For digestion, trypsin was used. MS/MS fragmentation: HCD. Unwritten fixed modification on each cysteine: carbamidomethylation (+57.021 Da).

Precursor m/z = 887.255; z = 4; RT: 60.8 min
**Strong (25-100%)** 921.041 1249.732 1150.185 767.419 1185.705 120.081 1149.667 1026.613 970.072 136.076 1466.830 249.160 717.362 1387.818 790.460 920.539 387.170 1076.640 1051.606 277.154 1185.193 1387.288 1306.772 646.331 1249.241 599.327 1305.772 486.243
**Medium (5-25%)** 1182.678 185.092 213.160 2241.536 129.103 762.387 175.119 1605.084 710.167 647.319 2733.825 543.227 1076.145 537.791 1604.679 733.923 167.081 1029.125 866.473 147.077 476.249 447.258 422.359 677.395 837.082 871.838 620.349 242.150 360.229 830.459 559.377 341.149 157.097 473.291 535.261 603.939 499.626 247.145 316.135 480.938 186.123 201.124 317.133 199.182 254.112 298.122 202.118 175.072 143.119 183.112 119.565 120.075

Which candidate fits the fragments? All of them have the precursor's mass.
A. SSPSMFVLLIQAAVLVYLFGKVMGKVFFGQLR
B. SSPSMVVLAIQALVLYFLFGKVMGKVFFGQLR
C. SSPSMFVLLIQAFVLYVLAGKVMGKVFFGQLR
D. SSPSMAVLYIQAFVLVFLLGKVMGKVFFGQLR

(D)
The matched b and y ions number 10 for A, 10 for B, 10 for C and 19 for D.

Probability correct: 99%
Fragment annotation: 921.04 [y16++ M+1], 1249.73 [y22++ M+1], 767.42 [y6+], 1185.71 [y21++ M+1], 120.08 [Imm-F], 1149.67 [y20++], 1026.61 [y18++], 970.07 [y17++], 136.08 [Imm-Y], 1466.83 [y13+], 249.16 [internal LY-CO], 790.46 [y14++], 920.54 [y16++], 387.17 [internal PSMA], 1051.61 [y9+], 277.15 [internal LY], 1185.19 [y21++], 1387.29 [y24++], 1249.24 [y22++], 1305.77 [y23++], 1182.68 [b22++], 185.09 [internal SP], 213.16 [internal VL], 175.12 [y1+], 543.23 [b6-H2O+], 1076.15 [y19++], 733.92 [y13++], 167.08 [internal SP-H2O], 147.08 [a2+], 476.25 [internal YIQA], 447.26 [internal AVLY], 620.35 [y5+], 242.15 [internal IQ], 360.23 [internal FVL], 341.15 [b4-H2O+], 157.10 [internal SP-CO], 473.29 [y4+], 247.15 [internal FV], 316.14 [internal PSM], 186.12 [internal GK], 254.11 [b3-H2O+], 298.12 [internal PSM-H2O], 175.07 [b2+]